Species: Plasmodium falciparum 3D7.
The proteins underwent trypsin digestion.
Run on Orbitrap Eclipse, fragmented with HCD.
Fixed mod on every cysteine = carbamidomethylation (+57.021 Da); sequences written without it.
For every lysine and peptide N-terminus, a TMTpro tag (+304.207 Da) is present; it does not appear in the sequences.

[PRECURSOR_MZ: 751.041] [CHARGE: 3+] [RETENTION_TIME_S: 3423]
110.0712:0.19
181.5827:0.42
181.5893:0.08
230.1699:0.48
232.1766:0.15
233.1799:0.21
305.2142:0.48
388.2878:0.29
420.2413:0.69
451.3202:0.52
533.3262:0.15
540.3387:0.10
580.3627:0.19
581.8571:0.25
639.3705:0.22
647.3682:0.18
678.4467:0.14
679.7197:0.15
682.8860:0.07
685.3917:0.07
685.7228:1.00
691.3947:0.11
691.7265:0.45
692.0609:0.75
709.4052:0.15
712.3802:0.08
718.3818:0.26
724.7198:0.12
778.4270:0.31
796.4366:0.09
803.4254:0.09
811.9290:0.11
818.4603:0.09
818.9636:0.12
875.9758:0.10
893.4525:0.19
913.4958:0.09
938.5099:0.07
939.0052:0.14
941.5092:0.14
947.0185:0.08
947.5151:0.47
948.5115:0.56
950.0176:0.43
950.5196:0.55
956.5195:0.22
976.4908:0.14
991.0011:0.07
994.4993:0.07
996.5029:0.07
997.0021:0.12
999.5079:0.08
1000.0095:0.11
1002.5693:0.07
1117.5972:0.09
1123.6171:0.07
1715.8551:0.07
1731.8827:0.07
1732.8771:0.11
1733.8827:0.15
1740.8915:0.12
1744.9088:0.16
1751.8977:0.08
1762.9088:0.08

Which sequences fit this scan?
DINKT[Phospho]DS[Phospho]EEK
Posterior probability: 99%
Runners-up: none

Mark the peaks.
ion	m/z
b1+	420.2413
y1+	451.3202
tag ion	305.2142
y4-H3PO4+	778.4270
p-H3PO4+++	718.3818
b5-H3PO4++	581.8571
b6-H3PO4++	639.3705
y5-H3PO4+	893.4525
y2+	580.3627
b3+	647.3682
y3+	709.4052
b2+	533.3262
y9-H3PO4+	1733.8827
y3-H2O+	691.3947
b4++	540.3387

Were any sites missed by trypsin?
1 left uncut: after K4.